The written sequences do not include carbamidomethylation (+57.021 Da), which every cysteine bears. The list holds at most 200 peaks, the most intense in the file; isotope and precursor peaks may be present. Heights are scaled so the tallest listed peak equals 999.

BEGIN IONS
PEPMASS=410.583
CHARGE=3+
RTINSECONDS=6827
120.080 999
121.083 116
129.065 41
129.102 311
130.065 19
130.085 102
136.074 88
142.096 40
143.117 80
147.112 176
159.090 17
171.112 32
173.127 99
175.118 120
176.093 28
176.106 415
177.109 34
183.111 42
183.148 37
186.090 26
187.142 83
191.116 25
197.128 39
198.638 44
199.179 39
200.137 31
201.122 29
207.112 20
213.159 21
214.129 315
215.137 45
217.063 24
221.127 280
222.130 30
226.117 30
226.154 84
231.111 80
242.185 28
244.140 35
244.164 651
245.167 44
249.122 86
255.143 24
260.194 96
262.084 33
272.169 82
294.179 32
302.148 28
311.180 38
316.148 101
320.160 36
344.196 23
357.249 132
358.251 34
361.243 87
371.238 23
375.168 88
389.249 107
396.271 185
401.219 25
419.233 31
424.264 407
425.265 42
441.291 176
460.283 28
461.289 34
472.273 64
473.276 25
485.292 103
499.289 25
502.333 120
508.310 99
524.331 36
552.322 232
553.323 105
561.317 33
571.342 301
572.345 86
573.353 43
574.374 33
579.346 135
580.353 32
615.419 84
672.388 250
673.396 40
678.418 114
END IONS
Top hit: RGPLQVAFTIK
Match probability: 0.99
Explained intensity: 43% | Precursor neutral mass: 1228.727 Da
Ions assigned: Imm-F (120.08), Imm-F M+1 (121.08), y1-18 (129.10), y1-17 (130.09), y1 (147.11), b2 (214.13), y2-18 (242.19), y2 (260.19), int. AFT-18 (302.15), b3 (311.18), int. AFT (320.16), y3 (361.24), a4 (396.27), b4 (424.26), b4 M+1 (425.27), y8^2 (460.28), y4 (508.31), a5 (524.33), b5 (552.32), b5 M+1 (553.32), y5 (579.35), y5 M+1 (580.35), y6 (678.42)

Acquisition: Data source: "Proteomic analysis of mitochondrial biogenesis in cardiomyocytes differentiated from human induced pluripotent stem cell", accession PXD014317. Organisms in this study: Homo sapiens and Mus musculus. The sample: material: iPSC-derived cardiomyocytes; time: day 40 of differentiation; extract: mitochondria-enriched protein extract. Enzymatic digestion was performed using trypsin. The data come from Q Exactive.